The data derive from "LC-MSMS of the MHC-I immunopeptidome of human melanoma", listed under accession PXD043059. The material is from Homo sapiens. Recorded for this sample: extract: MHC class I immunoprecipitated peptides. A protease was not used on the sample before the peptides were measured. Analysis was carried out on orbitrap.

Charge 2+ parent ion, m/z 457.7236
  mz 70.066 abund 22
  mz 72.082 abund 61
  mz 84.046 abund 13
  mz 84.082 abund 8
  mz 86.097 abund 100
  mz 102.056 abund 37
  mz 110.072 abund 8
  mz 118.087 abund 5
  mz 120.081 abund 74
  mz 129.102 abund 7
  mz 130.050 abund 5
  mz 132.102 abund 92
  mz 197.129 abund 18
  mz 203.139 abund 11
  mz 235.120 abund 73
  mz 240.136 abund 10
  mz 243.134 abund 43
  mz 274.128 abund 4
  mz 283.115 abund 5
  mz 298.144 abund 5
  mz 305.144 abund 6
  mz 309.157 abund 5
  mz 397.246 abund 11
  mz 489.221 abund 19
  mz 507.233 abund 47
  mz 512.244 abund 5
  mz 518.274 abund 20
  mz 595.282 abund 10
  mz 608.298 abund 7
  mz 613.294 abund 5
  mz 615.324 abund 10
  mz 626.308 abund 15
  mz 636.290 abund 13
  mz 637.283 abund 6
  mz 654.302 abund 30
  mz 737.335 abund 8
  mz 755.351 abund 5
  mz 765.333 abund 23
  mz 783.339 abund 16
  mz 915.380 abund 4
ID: HPTNGFEL
Confidence in the match: 98%
Bonds covered: 4 of 7; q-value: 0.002; Protein match: Inositol hexakisphosphate and diphosphoinositol-pentakisphosphate kinase 2 (PPIP5K2, O43314); Protein's organism: Homo sapiens; Residues the ladder does not order: H1-P2, T3-G5
Fragment matches:
  mz 70.066 abund 22 "P immonium"
  mz 72.082 abund 61 "unknown"
  mz 84.046 abund 13 "E-H2O immonium"
  mz 84.082 abund 8 "unknown"
  mz 86.097 abund 100 "L/I immonium"
  mz 102.056 abund 37 "E immonium"
  mz 110.072 abund 8 "H immonium"
  mz 118.087 abund 5 "unknown"
  mz 120.081 abund 74 "F immonium"
  mz 129.102 abund 7 "unknown"
  mz 130.050 abund 5 "unknown"
  mz 132.102 abund 92 "y_1"
  mz 197.129 abund 18 "unknown"
  mz 203.139 abund 11 "unknown"
  mz 235.120 abund 73 "b_2"
  mz 240.136 abund 10 "unknown"
  mz 243.134 abund 43 "y_2-H2O"
  mz 274.128 abund 4 "unknown"
  mz 283.115 abund 5 "unknown"
  mz 298.144 abund 5 "unknown"
  mz 305.144 abund 6 "unknown"
  mz 309.157 abund 5 "unknown"
  mz 397.246 abund 11 "unknown"
  mz 489.221 abund 19 "b_5-H2O"
  mz 507.233 abund 47 "b_5"
  mz 512.244 abund 5 "unknown"
  mz 518.274 abund 20 "unknown"
  mz 595.282 abund 10 "unknown"
  mz 608.298 abund 7 "unknown"
  mz 613.294 abund 5 "unknown"
  mz 615.324 abund 10 "unknown"
  mz 626.308 abund 15 "a_6"
  mz 636.290 abund 13 "b_6-H2O"
  mz 637.283 abund 6 "unknown"
  mz 654.302 abund 30 "b_6"
  mz 737.335 abund 8 "unknown"
  mz 755.351 abund 5 "a_7"
  mz 765.333 abund 23 "b_7-H2O"
  mz 783.339 abund 16 "b_7"
  mz 915.380 abund 4 "unknown"